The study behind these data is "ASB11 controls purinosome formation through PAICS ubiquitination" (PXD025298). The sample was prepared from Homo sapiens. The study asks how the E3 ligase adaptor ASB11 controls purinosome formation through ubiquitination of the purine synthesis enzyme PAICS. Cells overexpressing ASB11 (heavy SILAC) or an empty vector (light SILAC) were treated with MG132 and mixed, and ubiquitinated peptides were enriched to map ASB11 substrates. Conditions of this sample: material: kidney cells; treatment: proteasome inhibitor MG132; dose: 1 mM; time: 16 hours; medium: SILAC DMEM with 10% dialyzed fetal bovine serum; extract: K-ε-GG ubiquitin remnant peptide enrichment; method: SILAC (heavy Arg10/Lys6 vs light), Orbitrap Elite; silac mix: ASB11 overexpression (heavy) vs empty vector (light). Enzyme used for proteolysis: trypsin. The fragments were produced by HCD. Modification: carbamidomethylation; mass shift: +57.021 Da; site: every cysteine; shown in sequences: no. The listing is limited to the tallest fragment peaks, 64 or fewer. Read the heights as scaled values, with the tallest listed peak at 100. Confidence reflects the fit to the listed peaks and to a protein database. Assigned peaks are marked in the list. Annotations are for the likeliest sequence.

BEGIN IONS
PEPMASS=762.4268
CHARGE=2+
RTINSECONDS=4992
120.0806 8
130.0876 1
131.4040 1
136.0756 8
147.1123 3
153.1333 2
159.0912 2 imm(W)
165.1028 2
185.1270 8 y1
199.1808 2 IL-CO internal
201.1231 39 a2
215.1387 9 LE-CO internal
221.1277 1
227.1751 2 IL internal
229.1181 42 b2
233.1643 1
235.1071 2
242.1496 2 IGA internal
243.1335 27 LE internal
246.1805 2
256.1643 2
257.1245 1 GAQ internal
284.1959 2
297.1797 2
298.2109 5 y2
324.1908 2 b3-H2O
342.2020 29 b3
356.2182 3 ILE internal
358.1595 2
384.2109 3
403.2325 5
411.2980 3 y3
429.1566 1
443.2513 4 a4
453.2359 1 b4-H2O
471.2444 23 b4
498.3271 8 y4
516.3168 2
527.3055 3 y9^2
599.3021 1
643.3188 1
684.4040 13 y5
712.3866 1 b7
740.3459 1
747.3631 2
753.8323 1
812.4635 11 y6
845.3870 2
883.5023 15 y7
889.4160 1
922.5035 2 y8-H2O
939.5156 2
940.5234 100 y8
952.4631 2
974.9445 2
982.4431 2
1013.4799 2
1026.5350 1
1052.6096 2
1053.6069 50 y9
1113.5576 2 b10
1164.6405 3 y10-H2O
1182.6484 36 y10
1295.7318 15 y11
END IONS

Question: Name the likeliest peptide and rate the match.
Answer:
* DILEIGAQWSILR[Label:13C(6)15N(4)], probability 0.99

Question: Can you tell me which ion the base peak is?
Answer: Assignment for m/z 940.5234: y8, i.e. the last 8 residues (GAQWSILR), charge 1+.

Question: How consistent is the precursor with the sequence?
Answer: The calculated value is m/z 762.4264, and the resulting error is +0.5 ppm.

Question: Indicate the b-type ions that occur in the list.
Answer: b2, b3, b4, b7 and b10.